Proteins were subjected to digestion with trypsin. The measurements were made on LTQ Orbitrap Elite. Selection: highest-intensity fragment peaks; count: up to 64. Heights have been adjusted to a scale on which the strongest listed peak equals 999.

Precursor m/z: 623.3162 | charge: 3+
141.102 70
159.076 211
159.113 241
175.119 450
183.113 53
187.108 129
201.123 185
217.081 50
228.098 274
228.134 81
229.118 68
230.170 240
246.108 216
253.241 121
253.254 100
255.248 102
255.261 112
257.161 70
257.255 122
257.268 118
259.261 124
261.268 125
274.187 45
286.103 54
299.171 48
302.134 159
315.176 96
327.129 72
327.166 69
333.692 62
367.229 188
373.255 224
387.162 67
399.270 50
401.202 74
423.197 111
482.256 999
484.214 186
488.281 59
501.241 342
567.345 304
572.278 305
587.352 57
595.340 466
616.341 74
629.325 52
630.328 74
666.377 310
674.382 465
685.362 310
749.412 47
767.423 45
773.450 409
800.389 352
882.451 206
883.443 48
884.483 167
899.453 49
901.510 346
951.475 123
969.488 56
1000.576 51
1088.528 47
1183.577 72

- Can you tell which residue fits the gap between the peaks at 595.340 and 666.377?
  The interval measures 71.037 and matches alanine (A), residue mass 71.037.

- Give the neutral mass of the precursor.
  From (m/z − 1.00728) × 3 we get 1866.927 Da.

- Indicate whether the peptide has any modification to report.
  Yes, it has a TMT 6/10/11-plex tag on the N-terminus.

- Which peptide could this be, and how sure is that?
  #1 (tmt)-HDIATDSVDIAPNDR, 99%

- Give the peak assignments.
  {"159.113": "internal SV-CO", "175.119": "y1", "187.108": "internal SV", "201.123": "internal DI-CO", "217.081": "internal TD", "229.118": "internal DI", "230.170": "whole tag", "302.134": "internal DSV", "327.129": "internal PND", "333.692": "b4++", "367.229": "b1", "387.162": "y3-NH3", "401.202": "internal DIAT", "482.256": "b2", "484.214": "y4-NH3", "501.241": "y4", "567.345": "a3", "572.278": "y5", "595.340": "b3", "666.377": "b4", "685.362": "y6", "749.412": "b5-H2O", "767.423": "b5", "800.389": "y7", "882.451": "b6", "899.453": "y8", "951.475": "b7-H2O", "969.488": "b7", "1183.577": "b9"}

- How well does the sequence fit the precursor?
  Calculated m/z: 623.3164; error: -0.4 ppm.

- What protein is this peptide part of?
  Serine/threonine-protein kinase receptor (MGAL_10B078833, A0A8B6F5X5), residues 341 to 355.

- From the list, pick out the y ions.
  y1, y4, y5, y6, y7 and y8.

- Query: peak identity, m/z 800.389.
  The annotation at m/z 800.389 is y7, which stands for the last 7 residues (DIAPNDR), charge 1+.